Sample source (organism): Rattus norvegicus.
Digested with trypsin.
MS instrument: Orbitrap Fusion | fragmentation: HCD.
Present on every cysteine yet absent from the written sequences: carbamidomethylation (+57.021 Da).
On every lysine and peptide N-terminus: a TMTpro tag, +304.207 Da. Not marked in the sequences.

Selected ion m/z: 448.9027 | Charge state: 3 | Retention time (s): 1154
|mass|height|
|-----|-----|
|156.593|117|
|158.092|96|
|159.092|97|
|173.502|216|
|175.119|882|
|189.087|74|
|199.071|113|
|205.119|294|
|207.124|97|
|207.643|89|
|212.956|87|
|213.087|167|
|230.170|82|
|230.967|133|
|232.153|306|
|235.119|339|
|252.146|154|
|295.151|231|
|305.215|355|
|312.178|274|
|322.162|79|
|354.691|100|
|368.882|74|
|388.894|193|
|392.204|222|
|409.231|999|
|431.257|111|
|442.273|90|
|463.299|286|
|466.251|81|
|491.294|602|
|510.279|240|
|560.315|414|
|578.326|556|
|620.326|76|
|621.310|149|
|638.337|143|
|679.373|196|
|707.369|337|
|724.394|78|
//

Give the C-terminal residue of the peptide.
Arginine, symbol R.

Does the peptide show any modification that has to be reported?
No reportable modification.

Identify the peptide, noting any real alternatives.
WSEQTPHR - 0.99

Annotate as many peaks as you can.
175.119 -> y1, 312.178 -> y2, 156.593 -> y2++, 409.231 -> y3, 205.119 -> y3++, 510.279 -> y4, 638.337 -> y5, 491.294 -> b1, 578.326 -> b2, 707.369 -> b3, 158.092 -> y1-NH3, 295.151 -> y2-NH3, 392.204 -> y3-NH3, 620.326 -> y5-H2O, 621.310 -> y5-NH3, 560.315 -> b2-H2O, 463.299 -> a1, 679.373 -> a3, 207.124 -> internal-PH-CO, 235.119 -> internal-PH, 159.092 -> Imm-W, 305.215 -> tag ion

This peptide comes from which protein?
Plasminogen (Plg, Q01177), residues 299 to 306.